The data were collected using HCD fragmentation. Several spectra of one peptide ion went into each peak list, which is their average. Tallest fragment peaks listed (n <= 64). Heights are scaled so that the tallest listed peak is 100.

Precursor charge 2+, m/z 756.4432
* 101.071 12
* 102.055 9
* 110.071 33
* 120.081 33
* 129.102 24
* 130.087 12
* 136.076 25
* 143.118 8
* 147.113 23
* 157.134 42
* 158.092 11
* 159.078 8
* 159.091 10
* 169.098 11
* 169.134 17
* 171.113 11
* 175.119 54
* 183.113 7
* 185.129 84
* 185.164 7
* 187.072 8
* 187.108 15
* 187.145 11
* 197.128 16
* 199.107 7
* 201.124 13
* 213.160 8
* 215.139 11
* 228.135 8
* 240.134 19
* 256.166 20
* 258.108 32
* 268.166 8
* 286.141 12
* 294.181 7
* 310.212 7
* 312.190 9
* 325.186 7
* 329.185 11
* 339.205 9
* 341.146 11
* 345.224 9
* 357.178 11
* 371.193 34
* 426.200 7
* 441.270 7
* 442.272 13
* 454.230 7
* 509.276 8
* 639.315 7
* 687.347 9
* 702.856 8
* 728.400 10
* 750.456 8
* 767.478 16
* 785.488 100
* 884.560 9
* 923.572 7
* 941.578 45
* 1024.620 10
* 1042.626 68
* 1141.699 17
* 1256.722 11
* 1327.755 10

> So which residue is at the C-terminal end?
R = arginine.

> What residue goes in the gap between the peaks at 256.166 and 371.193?
Difference 115.027, in line with aspartate (D) (residue mass 115.027).

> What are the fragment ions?
  175.119 y1 +R
  345.224 y3 +VA
  785.488 y7
  884.560 y8 +V
  941.578 y9 +G
  1042.626 y10 +T
  1141.699 y11 +V
  1256.722 y12 +D
  1327.755 y13 +A
  185.129 b2 +LA
  256.166 b3 +A
  371.193 b4 +D
  158.092 y1-17
  767.478 y7-18
  923.572 y9-18
  1024.620 y10-18
  157.134 a2
  143.118 int(VA-28)
  159.078 int(TG)
  169.134 int(VP-28)
  171.113 int(VA)
  183.113 int(VT-18)
  187.072 int(AD)
  187.145 int(TL-28)
  197.128 int(VP)
  199.107 int(PT)
  201.124 int(VT)
  215.139 int(TL)
  258.108 int(AAD)
  286.141 int(ADV)
  294.181 int(PTL-18)
  312.190 int(PTL)
  357.178 int(AADV)
  441.270 int(PTLL(+15.99))

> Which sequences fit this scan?
LAADVTGVPTLL(+15.99)VAR - 0.99

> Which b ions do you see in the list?
b2, b3 and b4.

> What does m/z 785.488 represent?
Peak m/z 785.488 -> y7: the last 7 residues (PTLLVAR), charge 1+.

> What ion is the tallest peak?
For m/z 785.488, the assignment is y7: the last 7 residues (PTLLVAR), charge 1+.

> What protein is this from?
Isocitrate lyase (aceA, P0A9G6), residues 218 to 232.